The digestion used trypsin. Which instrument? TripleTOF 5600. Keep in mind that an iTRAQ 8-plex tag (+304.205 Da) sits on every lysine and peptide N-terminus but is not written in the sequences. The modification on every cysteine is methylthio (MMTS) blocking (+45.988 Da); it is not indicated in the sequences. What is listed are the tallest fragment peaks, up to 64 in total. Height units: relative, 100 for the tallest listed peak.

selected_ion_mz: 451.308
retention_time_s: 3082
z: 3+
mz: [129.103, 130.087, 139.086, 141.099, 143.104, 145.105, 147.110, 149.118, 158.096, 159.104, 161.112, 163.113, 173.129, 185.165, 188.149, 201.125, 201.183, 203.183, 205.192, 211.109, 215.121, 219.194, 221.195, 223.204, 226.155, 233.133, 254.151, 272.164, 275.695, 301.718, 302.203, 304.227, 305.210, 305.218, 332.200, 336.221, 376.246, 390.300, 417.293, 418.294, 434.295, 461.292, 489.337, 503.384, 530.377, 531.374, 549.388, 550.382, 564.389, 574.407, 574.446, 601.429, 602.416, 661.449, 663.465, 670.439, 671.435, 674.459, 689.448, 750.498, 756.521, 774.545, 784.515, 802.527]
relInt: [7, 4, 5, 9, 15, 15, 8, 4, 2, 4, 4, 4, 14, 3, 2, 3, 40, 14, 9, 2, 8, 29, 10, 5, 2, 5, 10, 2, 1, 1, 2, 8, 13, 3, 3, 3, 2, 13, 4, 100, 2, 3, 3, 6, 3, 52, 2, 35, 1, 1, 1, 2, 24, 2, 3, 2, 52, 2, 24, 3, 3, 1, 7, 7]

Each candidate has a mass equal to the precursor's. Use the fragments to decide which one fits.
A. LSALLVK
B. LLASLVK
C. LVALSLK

Candidate B.

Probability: 0.98
Matched peaks: 275.70 (y2²⁺); 305.21 (tag ion); 390.30 (a1); 418.29 (b1); 434.30 (y1-NH3); 503.38 (a2); 531.37 (b2); 550.38 (y2); 602.42 (b3); 661.45 (a4); 663.47 (y3); 671.44 (b4-H2O); 689.45 (b4); 750.50 (y4); 784.52 (b5-H2O); 802.53 (b5)